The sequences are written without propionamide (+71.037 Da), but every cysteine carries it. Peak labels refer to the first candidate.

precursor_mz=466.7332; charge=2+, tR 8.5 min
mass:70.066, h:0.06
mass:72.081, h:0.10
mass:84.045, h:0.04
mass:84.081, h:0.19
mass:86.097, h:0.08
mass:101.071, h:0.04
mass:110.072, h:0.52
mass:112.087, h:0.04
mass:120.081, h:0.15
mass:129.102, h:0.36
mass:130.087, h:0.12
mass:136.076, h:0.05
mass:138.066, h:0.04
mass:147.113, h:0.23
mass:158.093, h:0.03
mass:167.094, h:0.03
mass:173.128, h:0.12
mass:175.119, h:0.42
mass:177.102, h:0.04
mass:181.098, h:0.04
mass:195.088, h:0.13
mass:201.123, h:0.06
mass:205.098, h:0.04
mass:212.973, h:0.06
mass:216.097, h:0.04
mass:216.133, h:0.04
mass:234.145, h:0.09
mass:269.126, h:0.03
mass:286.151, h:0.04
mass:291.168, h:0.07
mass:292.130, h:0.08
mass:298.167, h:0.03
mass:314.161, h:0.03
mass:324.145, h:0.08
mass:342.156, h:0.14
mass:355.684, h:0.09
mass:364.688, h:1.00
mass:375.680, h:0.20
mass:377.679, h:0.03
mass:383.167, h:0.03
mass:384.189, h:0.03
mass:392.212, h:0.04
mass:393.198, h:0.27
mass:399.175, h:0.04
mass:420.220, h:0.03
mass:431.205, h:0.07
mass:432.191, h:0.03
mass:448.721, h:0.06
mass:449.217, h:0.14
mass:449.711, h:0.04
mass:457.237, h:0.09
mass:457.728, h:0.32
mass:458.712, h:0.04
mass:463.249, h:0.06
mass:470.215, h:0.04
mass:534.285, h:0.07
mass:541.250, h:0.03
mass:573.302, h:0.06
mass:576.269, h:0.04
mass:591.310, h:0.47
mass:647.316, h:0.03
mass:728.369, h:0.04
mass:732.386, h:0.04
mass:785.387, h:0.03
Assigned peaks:
* 84.081 = Imm-K-NH3
* 110.072 = Imm-H
* 120.081 = Imm-F
* 129.102 = y(1)-H2O
* 130.087 = y(1)-NH3
* 147.113 = y(1)
* 167.094 = internal GH-CO
* 177.102 = a(2)
* 195.088 = internal GH
* 205.098 = b(2)
* 216.133 = y(2)-H2O
* 234.145 = y(2)
* 291.168 = y(3)
* 314.161 = a(3)
* 324.145 = b(3)-H2O
* 342.156 = b(3)
* 355.684 = y(8)-H2O^2
* 364.688 = y(8)^2
* 384.189 = y(9)-H2O^2
* 392.212 = y(4)
* 393.198 = y(9)^2
* 399.175 = b(4)
* 457.728 = precursor-H2O^2
* 463.249 = y(5)
* 470.215 = b(5)
* 534.285 = y(6)
* 541.250 = b(6)
* 573.302 = y(7)-H2O
* 591.310 = y(7)
* 728.369 = y(8)
* 785.387 = y(9)
Rank 1: FGHGAATGSK
Confidence: 99%
Close rivals: none in contention
Modified residues: none
Calculated monoisotopic mass: 931.4512 Da
Error: +0.7 ppm
Intensity explained: 68%
Bond coverage: 9 of 9
Protein match: Receptor for retinol uptake STRA6 (STRA6, Q0V8E7)
Organism: Bos taurus

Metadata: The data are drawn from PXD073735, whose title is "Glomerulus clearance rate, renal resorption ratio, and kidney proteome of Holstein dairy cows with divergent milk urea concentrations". The sample was sourced from Bos taurus. Peptides were generated by digestion with trypsin. Analysis was carried out on Q Exactive HF.